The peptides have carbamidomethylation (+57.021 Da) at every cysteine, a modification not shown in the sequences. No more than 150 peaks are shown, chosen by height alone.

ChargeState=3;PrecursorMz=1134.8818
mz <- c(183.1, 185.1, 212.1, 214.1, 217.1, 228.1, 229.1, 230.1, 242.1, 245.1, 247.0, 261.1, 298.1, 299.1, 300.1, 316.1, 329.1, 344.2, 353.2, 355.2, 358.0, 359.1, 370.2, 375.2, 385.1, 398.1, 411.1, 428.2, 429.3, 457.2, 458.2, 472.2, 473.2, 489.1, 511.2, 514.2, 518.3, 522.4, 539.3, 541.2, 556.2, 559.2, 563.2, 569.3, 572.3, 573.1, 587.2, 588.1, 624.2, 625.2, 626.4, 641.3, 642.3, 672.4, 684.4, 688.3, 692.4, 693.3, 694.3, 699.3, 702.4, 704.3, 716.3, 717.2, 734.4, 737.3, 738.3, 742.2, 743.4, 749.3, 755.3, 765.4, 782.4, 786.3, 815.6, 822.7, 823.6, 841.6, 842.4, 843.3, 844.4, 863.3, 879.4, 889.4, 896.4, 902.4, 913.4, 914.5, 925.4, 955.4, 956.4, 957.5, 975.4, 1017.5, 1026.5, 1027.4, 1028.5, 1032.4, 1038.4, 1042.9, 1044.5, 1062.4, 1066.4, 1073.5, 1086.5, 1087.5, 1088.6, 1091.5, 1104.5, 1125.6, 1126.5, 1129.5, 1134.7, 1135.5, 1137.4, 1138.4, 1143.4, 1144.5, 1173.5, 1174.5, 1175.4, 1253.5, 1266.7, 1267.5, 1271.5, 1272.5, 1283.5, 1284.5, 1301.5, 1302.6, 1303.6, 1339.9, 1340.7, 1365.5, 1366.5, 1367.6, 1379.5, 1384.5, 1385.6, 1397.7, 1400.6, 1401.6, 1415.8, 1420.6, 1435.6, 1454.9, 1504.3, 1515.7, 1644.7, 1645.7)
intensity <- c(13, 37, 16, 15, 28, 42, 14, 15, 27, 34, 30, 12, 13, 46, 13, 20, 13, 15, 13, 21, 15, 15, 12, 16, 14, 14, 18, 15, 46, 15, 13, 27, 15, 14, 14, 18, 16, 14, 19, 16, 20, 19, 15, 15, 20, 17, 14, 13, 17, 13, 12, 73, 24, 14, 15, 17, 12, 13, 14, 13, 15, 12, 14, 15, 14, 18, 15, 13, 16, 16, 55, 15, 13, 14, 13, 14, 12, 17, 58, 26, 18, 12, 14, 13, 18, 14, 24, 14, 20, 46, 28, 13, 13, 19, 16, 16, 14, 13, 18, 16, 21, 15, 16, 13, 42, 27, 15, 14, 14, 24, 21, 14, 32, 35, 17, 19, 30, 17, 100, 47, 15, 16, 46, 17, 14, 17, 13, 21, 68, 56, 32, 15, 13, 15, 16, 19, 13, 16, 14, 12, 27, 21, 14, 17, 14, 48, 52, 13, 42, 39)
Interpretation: QLLSNPEMMVQIMENPFVQSMLSNPDLMR(+10.01)
Match probability: 99%
PTMs: a heavy SILAC label on R29
Chemical formula: C139[13C]6H238N34[15N]4O45S5
Precursor mass error: +1.4 ppm
Protein: Ubiquilin-1 (UBQLN1, Q9UMX0)
Residues: 178-206
Order taken from the database: Q1-L2, S4-N5, P6-E7, I12-M13, E14-F17, P25-D26
Assigned peaks: 185.1 (y1), 316.1 (y2), 429.3 (y3), 641.3 (y5), 755.3 (y6), 842.4 (y7), 955.4 (y8), 1086.5 (y9), 1173.5 (y10), 1301.5 (y11), 1400.6 (y12), 1066.4 (y18++), 242.1 (b2), 355.2 (b3), 556.2 (b5), 782.4 (b7), 913.4 (b8), 1044.5 (b9), 1143.4 (b10), 1271.5 (b11), 1515.7 (b13), 298.1 (y2-H2O), 299.1 (y2-NH3), 624.2 (y5-NH3), 737.3 (y6-H2O), 1026.5 (b9-H2O), 1027.4 (b9-NH3), 1253.5 (b11-H2O), 1367.6 (b12-NH3), 214.1 (a2), 822.7 (b14++ or y14++), 1644.7 (b14 or y14), 642.3 (y5 iso1), 843.3 (y7 iso1), 914.5 (b8 iso1), 956.4 (y8 iso1), 1087.5 (y9 iso1), 1144.5 (b10 iso1), 1174.5 (y10 iso1), 1302.6 (y11 iso1), 1401.6 (y12 iso1)

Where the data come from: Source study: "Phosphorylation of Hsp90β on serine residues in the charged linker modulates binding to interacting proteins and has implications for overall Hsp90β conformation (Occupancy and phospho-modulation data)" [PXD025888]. The sample was sourced from Homo sapiens. Run on Orbitrap Fusion. Fragments were measured at unit resolution, so match them within 0.5 m/z.